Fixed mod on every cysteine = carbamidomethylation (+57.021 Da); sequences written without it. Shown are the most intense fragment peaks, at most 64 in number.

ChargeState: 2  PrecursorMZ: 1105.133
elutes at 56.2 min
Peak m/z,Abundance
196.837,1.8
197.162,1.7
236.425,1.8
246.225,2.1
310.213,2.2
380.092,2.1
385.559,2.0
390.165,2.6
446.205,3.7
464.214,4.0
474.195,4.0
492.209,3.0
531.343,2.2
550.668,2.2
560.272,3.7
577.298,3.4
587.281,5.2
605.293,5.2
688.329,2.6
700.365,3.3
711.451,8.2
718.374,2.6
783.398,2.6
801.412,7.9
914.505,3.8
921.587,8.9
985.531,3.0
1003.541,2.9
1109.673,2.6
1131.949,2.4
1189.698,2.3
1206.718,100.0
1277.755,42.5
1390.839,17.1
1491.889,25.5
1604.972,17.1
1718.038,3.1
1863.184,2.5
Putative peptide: TGEGFILTLAPSTPIPVLLNR, 90%
Modified residues: none
Elemental formula: C102H169N25O29
Intensity explained: 87%
Bond coverage: 9 of 20
Source protein: FAD-binding FR-type domain-containing protein (CTHT_0067640, G0SGU8)
Position in protein: 43-63
Species: Chaetomium thermophilum
Order not fixed by the main ion series: T1-F5, S12-T13, P14-I15, P16-R21
Fragment assignments:
310.213 int IPV
464.214 a5
474.195 b5-18
492.209 b5
577.298 a6
587.281 b6-18
605.293 b6
700.365 b7-18
711.451 y6
718.374 b7
801.412 b8-18
914.505 b9-18
921.587 y8
985.531 b10-18
1003.541 b10
1109.673 y10
1189.698 y11-17
1206.718 y11
1277.755 y12
1390.839 y13
1491.889 y14
1604.972 y15

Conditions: Sample species: Thermochaetoides thermophila. Sample details: material: purified mitochondrial complex I. Proteins were cut into peptides with trypsin. Instrument and fragmentation method: Orbitrap Fusion Lumos, HCD.